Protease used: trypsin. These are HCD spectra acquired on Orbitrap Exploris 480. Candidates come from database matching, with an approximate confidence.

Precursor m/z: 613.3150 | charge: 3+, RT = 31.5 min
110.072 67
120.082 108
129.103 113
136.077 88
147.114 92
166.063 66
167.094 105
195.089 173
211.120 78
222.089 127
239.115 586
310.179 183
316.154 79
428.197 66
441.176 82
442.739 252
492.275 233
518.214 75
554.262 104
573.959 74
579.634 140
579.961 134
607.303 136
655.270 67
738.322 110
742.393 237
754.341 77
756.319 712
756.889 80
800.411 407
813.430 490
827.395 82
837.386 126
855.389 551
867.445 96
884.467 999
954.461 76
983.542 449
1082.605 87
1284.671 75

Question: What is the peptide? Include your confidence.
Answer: {"THSDLSDVVAAFREYK": "90%"}

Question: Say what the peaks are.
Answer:
* 110.072 = H immonium
* 120.082 = F immonium
* 129.103 = y1-H2O
* 136.077 = Y immonium
* 147.114 = y1
* 211.120 = a2
* 239.115 = b2
* 310.179 = y2
* 316.154 = SDL internal
* 428.197 = b8++
* 441.176 = b4
* 442.739 = y7++
* 492.275 = y8++
* 554.262 = b5
* 607.303 = precursor-H2O+++
* 742.393 = y5
* 756.319 = b7
* 756.889 = y13++
* 800.411 = y14++
* 813.430 = y6
* 827.395 = a8
* 837.386 = b8-H2O
* 855.389 = b8
* 867.445 = y7-NH3
* 884.467 = y7
* 954.461 = b9
* 983.542 = y8
* 1082.605 = y9
* 1284.671 = y11

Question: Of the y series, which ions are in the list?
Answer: y1, y2, y5, y6, y7, y8, y9, y11, y13 and y14.